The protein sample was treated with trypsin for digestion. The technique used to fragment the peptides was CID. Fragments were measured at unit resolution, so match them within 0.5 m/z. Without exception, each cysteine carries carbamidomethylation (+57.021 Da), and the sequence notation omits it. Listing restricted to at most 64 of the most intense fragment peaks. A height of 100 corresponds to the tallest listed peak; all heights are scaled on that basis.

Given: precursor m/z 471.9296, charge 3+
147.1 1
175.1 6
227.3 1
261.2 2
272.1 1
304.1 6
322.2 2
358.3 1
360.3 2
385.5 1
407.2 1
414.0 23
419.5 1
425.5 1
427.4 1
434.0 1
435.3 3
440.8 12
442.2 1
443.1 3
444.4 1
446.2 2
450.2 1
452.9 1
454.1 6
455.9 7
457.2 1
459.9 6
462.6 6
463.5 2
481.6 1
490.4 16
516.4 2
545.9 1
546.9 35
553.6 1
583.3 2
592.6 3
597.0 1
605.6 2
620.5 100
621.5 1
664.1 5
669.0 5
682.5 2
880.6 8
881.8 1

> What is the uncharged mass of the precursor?
The expression (m/z − 1.00728) × 3 evaluates to 1412.767 Da.

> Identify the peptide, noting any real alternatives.
SSFLVPSLIEGHK
Probability: 0.99

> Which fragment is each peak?
y5 (583.3) | y8 (880.6) | y8++ (440.8) | y9++ (490.4) | y10++ (546.9) | y11++ (620.5) | y11+++ (414.0) | y12++ (664.1) | y12+++ (443.1) | b2 (175.1) | b4 (435.3) | b3-H2O (304.1) | y8 isotope (881.8)

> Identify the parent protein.
Putative hemin transport system permease protein HrtB (NWMN_0250, A0A0H3K6N2), residues 109 to 121.

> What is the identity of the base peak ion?
The peak at m/z 620.5 comes from y11++, that is, the last 11 residues (FLVPSLIEGHK), charge 2+.

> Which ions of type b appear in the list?
b2 and b4.

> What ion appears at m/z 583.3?
The peak at m/z 583.3 is y5: the last 5 residues (IEGHK), charge 1+.